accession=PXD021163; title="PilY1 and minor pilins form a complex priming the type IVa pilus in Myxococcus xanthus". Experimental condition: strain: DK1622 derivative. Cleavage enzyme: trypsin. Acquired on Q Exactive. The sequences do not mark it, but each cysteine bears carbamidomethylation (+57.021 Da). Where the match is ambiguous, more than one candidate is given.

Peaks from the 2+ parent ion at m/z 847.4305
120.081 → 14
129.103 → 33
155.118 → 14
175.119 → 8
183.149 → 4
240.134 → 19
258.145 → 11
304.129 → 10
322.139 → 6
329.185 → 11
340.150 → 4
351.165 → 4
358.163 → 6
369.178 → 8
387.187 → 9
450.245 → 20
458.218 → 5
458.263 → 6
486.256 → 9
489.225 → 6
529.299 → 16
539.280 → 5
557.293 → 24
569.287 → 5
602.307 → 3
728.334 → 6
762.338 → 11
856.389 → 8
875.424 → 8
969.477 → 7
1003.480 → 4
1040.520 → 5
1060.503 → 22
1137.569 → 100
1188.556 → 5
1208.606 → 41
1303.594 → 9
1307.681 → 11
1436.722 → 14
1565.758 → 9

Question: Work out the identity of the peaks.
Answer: 175.12: y1 +R; 450.25: y3 +QF; 728.33: y5 +YD; 856.39: y6 +Q; 969.48: y7 +L; 1040.52: y8 +A; 1137.57: y9 +P; 569.29: y9++; 1208.61: y10 +A; 1307.68: y11 +V; 1436.72: y12 +E; 1565.76: y13 +E; 258.15: b2 +KE; 387.19: b3 +E; 486.26: b4 +V; 557.29: b5 +A; 240.13: b2-H2O; 369.18: b3-H2O; 539.28: b5-H2O; 458.26: a4; 529.30: a5; 340.15: internal EEV-H2O; 358.16: internal EEV; 120.08: imm F

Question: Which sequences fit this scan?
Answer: KEEVAPALQYDQFR
Assignment confidence: 0.99
Further peaks fit a co-eluting peptide: SSFANQGQICLCGPR, 2+, precursor 847.89. Ions: 322.14: b3; 489.23: y4; 602.31: y5; 762.34: y6; 875.42: y7; 1003.48: y8; 1060.50: y9; 1188.56: y10